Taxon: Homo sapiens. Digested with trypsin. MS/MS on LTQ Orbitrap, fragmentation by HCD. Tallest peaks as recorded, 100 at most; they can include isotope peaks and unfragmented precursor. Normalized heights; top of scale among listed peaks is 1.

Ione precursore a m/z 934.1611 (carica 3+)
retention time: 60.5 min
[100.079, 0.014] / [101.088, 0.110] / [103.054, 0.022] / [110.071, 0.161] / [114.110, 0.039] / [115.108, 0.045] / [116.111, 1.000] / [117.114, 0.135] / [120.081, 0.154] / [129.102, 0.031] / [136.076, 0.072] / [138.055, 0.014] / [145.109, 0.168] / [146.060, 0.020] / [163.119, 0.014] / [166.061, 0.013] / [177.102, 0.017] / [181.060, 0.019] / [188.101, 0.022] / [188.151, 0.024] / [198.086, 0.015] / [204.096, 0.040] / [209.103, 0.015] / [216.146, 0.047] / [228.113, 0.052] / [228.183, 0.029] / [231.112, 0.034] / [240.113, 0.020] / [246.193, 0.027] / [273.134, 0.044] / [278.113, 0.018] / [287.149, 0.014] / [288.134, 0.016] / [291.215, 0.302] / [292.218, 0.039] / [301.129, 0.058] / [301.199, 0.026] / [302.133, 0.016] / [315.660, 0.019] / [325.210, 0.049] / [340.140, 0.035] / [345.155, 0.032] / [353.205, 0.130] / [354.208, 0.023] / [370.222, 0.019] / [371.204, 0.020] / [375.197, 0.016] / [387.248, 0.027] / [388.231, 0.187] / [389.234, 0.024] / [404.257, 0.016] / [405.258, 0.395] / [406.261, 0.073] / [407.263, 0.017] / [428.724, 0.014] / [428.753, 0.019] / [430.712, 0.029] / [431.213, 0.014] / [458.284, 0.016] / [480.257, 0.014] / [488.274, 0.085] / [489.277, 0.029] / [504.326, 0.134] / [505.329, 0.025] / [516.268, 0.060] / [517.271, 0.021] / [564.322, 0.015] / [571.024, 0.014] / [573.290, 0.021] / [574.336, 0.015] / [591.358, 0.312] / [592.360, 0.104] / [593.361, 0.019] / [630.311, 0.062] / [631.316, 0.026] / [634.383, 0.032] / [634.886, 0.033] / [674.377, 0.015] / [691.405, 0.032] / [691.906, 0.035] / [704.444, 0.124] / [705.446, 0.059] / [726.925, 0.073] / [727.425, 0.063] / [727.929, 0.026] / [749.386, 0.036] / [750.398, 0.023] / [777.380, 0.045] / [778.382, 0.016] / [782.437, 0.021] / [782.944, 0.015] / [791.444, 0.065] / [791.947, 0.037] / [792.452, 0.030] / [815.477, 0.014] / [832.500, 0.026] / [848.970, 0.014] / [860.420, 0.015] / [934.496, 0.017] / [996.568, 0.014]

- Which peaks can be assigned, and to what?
  291.22 y1 +K(itraq4)
405.26 y2 +N
504.33 y3 +V
591.36 y4 +S
704.44 y5 +I
832.50 y6 +Q
634.38 y8++ +K(itraq4)Y
691.41 y9++ +N
726.93 y10++ +A
791.44 y11++ +E
216.15 b1 +(itraq4)-A
353.21 b2 +H
516.27 b3 +Y
573.29 b4 +G
287.15 b4++
630.31 b5 +G
315.66 b5++
777.38 b6 +F
387.25 y2-H2O
388.23 y2-NH3
574.34 y4-NH3
815.48 y6-NH3
782.44 y11-H2O++
860.42 b7-H2O
430.71 b7-H2O++
188.15 a1
325.21 a2
488.27 a3
749.39 a6
273.13 int HY-CO
278.11 int YGG
301.13 int HY
458.28 int ANK(itraq4)
564.32 int K(itraq4)YQ
110.07 immonium H
120.08 immonium F
136.08 immonium Y
145.11 whole tag
114.11 reporter ion
115.11 reporter ion
116.11 reporter ion
117.11 reporter ion
292.22 y1 13C
302.13 int HY 13C
354.21 b2 13C
389.23 y2-NH3 13C
406.26 y2 13C
407.26 y2 13C2
431.21 b7-H2O++ 13C
489.28 a3 13C
505.33 y3 13C
517.27 b3 13C
592.36 y4 13C
593.36 y4 13C2
631.32 b5 13C
634.89 y8++ 13C
691.91 y9++ 13C
705.45 y5 13C
727.43 y10++ 13C
727.93 y10++ 13C2
778.38 b6 13C
782.94 y11-H2O++ 13C
791.95 y11++ 13C
792.45 y11++ 13C2

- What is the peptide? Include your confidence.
  (itraq4)-AHYGGFTVQNEANK(itraq4)YQISVNK(itraq4)
Posterior probability: 0.99
Other candidates: none close

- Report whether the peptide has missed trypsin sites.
  The peptide has 1, after K14.

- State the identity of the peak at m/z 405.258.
  The signal at m/z 405.258 corresponds to y2, namely the last 2 residues (NK), charge 1+.

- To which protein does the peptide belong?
  Fibrinogen beta chain (FGB, P02675), residues 354 to 374.